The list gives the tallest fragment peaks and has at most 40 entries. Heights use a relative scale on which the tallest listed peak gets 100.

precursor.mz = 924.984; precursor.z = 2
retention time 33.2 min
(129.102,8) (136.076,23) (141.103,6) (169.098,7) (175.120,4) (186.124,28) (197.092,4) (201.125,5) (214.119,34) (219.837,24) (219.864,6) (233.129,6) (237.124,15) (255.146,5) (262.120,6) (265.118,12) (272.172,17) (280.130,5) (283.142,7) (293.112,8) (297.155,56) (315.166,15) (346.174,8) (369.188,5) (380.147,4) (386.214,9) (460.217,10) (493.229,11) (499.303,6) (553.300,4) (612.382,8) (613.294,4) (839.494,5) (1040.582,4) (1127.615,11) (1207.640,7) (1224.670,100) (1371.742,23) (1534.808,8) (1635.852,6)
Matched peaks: 136.076 -> imm. Y, 175.120 -> y1, 186.124 -> a2, 197.092 -> b2-NH3, 201.125 -> internal-VT, 214.119 -> b2, 237.124 -> internal-TY-CO, 255.146 -> y2-NH3, 265.118 -> internal-TY, 272.172 -> y2, 297.155 -> b3-H2O, 315.166 -> b3, 369.188 -> y3-NH3, 386.214 -> y3, 460.217 -> b4-H2O, 499.303 -> y4, 612.382 -> y5, 613.294 -> internal-PSNSNI, 1040.582 -> y9, 1127.615 -> y10, 1207.640 -> y11-NH3, 1224.670 -> y11, 1371.742 -> y12, 1534.808 -> y13, 1635.852 -> y14
Proposed sequence: NVTYFPSNSNILLNPR (confidence 99%)
Modifications: none | Share of listed intensity explained: 78% | Backbone bonds with an ion: 11 of 15 | Source protein: Prohibitin (PF3D7_0829200, Q8IBC3) | Protein positions: 255-270 | Species: Plasmodium falciparum

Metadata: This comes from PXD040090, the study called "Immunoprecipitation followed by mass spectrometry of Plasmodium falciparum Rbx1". The sample material stems from Plasmodium falciparum 3D7. Conditions of this sample: genotype: episomal PfRbx1-myc expression; treatment: Myc-Trap immunoprecipitation; extract: anti-Myc immunoprecipitate eluate. Enzyme used for proteolysis: trypsin. Setup: Q Exactive HF, HCD.